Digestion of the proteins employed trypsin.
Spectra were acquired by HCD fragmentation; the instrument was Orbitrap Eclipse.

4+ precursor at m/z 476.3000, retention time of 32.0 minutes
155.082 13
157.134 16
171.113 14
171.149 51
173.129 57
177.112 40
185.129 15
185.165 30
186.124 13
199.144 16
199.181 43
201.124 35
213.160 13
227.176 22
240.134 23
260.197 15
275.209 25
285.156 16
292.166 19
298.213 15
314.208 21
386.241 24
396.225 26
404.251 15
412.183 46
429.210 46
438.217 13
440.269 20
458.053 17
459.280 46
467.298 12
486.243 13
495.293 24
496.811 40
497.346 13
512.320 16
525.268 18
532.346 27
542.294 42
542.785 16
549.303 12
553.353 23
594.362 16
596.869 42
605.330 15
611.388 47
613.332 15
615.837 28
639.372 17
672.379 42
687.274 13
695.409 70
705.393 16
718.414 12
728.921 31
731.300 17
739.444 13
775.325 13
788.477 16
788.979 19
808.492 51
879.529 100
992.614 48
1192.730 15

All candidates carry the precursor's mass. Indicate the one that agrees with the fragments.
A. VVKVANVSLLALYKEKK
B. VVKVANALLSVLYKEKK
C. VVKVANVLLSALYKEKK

Best fit: A
b and y ions with a match: 16 for A, 9 for B and 13 for C.

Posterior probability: 99%
Marked peaks: y7 (879.529), y5 (695.409), a2 (171.149), y6 (808.492), y8 (992.614), b6 (611.388), y10^2+ (596.869), y8^2+ (496.811), y4 (532.346), y2 (275.209), y3-18 (386.241), y9^2+ (553.353), internal-SLL (314.208), y7^2+ (440.269), y14^2+ 13C (788.979), internal-VAN (285.156), b6-17 (594.362), y14^2+ (788.477), b2 (199.144), y3 (404.251), internal-LLA (298.213), y10 (1192.730), b5 (497.346), internal-YKEK (549.303)